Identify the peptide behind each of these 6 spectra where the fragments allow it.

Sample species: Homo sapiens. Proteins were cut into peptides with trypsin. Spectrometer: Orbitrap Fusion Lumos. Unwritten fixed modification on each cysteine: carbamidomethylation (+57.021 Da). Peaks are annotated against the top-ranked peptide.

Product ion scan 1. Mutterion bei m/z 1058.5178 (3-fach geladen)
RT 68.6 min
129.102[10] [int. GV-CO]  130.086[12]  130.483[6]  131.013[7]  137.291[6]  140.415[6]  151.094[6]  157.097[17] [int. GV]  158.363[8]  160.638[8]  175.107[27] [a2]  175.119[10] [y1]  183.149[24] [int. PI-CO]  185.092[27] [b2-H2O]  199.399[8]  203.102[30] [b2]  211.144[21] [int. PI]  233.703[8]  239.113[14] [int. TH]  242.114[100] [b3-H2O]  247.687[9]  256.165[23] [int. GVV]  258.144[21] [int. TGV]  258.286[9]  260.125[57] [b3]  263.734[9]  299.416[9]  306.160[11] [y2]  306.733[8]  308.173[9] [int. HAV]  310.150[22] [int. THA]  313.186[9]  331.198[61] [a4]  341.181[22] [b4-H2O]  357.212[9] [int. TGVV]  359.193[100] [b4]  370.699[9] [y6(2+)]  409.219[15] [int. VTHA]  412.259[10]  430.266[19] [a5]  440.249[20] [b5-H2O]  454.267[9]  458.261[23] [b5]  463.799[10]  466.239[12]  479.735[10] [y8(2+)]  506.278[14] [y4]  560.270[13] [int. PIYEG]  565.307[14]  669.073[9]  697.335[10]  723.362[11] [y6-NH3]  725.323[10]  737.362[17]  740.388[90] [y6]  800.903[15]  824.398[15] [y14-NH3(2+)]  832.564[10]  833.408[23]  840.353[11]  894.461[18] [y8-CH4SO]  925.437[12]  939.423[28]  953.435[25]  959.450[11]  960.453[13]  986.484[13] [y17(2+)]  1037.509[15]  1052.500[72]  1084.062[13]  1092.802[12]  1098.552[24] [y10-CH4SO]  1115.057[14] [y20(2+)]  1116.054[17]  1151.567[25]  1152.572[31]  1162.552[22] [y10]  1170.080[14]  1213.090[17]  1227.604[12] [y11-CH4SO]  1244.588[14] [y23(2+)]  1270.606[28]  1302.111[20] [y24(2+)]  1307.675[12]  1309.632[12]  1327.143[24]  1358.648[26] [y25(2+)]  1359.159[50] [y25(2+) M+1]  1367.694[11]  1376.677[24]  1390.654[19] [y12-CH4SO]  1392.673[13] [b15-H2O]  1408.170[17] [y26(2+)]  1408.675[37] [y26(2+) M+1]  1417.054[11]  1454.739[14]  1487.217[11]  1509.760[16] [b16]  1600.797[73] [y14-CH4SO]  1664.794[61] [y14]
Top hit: TTGVVLDSGDGVTHAVPIYEGFAM(+15.99)PHSIMR
Confidence: confident
Other possibilities: none

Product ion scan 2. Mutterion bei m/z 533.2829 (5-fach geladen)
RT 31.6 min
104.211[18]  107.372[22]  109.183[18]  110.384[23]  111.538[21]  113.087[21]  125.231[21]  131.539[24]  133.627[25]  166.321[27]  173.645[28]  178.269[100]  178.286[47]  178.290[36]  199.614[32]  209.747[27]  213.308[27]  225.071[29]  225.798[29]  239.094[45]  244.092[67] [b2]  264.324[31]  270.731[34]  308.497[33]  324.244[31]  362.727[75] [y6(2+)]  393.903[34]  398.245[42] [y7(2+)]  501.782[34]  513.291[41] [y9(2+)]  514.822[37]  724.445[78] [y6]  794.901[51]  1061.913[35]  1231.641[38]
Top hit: DQLQTFSEEHPVLLTEAPLNPRK
Confidence: tentative
Other possibilities: none

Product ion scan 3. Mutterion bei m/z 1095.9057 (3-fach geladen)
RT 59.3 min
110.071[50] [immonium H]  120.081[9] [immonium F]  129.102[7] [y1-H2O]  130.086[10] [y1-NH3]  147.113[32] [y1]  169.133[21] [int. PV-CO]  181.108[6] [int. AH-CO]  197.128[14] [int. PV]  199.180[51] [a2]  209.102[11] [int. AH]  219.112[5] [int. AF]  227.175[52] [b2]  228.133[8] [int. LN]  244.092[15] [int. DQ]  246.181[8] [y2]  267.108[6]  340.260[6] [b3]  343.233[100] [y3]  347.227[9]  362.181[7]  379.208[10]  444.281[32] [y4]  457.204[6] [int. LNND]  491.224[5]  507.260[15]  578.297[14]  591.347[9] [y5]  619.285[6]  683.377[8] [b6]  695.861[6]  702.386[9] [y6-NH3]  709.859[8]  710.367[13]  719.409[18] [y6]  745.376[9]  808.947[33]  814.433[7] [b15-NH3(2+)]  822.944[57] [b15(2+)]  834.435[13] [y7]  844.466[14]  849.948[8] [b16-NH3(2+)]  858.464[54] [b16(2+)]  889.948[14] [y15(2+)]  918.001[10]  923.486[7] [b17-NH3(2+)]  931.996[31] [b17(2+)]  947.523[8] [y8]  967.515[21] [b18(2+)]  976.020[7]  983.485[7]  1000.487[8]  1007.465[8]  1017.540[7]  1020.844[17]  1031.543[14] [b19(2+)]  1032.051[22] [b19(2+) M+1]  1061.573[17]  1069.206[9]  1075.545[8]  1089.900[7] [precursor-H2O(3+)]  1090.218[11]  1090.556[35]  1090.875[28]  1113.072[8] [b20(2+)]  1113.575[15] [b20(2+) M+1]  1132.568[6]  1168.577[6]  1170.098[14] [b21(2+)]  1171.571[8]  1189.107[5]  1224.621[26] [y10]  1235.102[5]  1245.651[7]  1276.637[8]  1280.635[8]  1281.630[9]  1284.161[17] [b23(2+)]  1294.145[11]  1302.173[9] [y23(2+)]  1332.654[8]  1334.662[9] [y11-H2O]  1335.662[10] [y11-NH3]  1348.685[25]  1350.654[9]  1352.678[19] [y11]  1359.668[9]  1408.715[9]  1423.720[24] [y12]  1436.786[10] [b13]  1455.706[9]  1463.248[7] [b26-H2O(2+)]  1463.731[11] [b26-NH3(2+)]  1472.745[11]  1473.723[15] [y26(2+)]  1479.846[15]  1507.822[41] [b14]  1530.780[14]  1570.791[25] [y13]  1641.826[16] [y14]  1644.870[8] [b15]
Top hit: LLLNNDNLLREGAAHAFAQYNLDQFTPVK
Confidence: confident
Other possibilities: none

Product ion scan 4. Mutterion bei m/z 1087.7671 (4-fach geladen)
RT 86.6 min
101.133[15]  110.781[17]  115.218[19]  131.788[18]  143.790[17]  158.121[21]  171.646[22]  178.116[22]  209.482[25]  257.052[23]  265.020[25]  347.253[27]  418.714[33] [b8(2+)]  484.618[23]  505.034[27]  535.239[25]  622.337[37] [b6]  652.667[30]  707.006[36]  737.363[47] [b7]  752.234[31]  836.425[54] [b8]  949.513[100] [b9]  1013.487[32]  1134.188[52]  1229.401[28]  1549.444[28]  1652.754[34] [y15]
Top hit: HSNALVDVLPPEADSSIMM(+15.99)LTSDQKPDVMYADIGGMDIQK
Confidence: doubtful
Other possibilities: HSNALVDVLPPEADSSIM(+15.99)MLTSDQKPDVMYADIGGMDIQK - doubtful; HSNALVDVLPPEADSSIMMLTSDQKPDVM(+15.99)YADIGGMDIQK - doubtful
The site of the modification is ambiguous.

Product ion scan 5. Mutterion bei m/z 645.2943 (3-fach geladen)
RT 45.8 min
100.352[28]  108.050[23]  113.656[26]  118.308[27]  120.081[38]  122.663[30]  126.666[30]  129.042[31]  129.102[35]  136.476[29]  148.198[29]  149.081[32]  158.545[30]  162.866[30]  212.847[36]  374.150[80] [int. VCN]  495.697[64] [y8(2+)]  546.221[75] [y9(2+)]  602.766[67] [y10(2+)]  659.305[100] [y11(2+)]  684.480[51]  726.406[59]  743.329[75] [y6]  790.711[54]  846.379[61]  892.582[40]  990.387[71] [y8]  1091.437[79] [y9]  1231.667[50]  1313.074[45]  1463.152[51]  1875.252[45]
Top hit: GSVCNVLLTSCHDGVCR
Confidence: fairly confident
Other possibilities: none

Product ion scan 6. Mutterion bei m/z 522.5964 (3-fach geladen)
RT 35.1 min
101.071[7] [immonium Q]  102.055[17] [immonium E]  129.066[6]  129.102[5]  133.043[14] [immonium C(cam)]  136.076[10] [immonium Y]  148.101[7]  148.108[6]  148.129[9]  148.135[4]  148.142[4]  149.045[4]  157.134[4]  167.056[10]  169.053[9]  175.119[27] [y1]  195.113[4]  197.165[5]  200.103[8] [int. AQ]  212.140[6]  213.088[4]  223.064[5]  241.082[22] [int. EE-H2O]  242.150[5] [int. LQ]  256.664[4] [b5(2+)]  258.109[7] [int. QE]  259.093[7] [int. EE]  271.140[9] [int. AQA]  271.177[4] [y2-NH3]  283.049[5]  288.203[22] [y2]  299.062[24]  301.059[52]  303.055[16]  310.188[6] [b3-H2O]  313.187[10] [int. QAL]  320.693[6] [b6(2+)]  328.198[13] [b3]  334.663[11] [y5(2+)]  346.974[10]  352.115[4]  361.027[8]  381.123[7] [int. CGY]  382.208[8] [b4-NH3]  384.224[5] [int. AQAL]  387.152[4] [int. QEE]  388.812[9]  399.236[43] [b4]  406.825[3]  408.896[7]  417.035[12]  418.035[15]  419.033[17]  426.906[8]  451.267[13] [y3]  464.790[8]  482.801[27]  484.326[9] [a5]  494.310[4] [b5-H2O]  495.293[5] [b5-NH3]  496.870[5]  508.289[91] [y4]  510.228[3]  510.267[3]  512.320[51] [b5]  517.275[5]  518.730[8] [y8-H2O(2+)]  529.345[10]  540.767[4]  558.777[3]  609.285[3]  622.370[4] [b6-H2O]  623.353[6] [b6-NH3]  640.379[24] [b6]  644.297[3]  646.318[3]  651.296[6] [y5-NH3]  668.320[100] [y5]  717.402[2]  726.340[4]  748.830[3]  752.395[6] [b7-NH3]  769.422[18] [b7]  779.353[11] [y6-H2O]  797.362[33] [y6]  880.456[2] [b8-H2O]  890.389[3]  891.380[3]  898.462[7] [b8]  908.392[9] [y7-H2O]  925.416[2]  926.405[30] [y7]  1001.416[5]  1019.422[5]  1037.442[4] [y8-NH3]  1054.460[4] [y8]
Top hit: KAQALQEECGYLR
Confidence: confident
Other possibilities: none